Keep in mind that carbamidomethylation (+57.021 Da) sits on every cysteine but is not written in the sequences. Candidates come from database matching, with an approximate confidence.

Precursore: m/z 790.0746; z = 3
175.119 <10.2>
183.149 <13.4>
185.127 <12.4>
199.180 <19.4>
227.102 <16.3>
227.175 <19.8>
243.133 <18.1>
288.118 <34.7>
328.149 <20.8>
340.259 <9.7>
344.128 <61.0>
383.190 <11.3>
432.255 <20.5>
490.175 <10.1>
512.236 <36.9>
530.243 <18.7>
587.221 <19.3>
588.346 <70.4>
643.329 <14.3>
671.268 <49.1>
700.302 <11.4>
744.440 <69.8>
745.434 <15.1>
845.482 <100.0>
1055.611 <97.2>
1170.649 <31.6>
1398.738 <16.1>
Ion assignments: 175.12 is y1 +R, 432.26 is y4 +VAS, 588.35 is y6 +GV, 744.44 is y8 +GV, 845.48 is y9 +T, 1055.61 is y11 +PI, 1170.65 is y12 +D, 1398.74 is y14 +PM, 243.13 is b2 +EL, 530.24 is b5 +SEA, 643.33 is b6 +L, 512.24 is b5-H2O, 185.13 is internal-AL, 227.10 is internal-PE, 288.12 is internal-SEA, 328.15 is internal-PET, 344.13 is internal-PMD, 671.27 is internal-PETPMD
Call: ELSEALPETPMDPITGVGVVASR
Assignment confidence: 0.99
Modifications: none | Elemental formula: C102H170N26O36S | Monoisotopic mass: 2367.1992 Da | Error: +1.2 ppm | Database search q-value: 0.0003 | Protein match: Multivesicular body subunit 12B (Mvb12b, Q6KAU4) | Protein positions: 35-57 | Protein's organism: Mus musculus

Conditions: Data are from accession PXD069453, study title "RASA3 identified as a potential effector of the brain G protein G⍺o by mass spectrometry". Sample source (organism): Mus musculus. Sample conditions: material: whole brain lysate immunoprecipitate; treatment: anti-Gαo IP, GDP; dose: 100 µM nucleotide; extract: gel plug in-gel tryptic digest. Digestion: trypsin. Source instrument: Q Exactive Plus.